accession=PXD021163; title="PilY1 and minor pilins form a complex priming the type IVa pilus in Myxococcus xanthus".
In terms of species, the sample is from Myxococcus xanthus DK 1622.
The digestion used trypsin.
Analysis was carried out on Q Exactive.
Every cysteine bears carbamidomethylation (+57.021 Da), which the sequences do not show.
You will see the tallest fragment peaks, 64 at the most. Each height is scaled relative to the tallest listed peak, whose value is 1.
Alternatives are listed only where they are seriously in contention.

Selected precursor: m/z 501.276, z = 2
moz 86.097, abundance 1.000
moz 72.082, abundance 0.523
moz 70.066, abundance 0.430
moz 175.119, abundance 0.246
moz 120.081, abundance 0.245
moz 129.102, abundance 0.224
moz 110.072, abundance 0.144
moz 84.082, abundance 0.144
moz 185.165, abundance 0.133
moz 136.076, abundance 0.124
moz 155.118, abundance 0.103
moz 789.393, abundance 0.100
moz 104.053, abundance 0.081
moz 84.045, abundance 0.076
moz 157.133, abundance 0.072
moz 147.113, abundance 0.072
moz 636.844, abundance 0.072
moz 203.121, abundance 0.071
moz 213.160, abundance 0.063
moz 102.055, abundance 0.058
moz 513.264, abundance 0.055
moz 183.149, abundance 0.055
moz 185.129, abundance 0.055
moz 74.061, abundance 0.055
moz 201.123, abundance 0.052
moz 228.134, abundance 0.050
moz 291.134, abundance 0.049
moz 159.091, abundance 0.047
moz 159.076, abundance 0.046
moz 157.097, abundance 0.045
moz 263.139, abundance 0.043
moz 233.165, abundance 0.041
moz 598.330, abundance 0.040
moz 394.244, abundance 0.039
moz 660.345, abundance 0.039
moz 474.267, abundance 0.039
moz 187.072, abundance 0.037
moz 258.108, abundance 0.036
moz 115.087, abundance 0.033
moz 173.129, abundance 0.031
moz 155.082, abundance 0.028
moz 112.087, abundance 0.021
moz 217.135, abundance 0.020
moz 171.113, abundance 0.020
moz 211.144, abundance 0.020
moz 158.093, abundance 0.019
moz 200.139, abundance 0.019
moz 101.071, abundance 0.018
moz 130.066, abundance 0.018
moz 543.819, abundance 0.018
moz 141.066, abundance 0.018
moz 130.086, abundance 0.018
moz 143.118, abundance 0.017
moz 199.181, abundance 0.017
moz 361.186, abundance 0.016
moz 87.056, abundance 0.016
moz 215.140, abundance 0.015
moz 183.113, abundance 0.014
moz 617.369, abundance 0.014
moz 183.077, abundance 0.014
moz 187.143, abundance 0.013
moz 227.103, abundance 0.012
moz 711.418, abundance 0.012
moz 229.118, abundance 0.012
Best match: LVEWLADR 0.98
Modifications: none | Formula: C46H72N12O13 | Matched intensity: 50% | Cleavages seen: 5 of 7 | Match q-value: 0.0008 | Taxon: Myxococcus xanthus | Stretches of unproven order: L1-V2, A6-D7
Peak labels: 175.12 is y(1), 361.19 is y(3), 474.27 is y(4), 660.35 is y(5), 789.39 is y(6), 213.16 is b(2), 158.09 is y(1)-17, 185.17 is a(2), 157.13 is internal LA-28, 159.08 is internal AD-28, 185.13 is internal LA, 187.07 is internal AD, 201.12 is internal VE-28, 229.12 is internal VE, 72.08 is immonium V, 84.05 is immonium E-18, 86.10 is immonium L/I, 102.06 is immonium E, 112.09 is immonium R-17, 159.09 is immonium W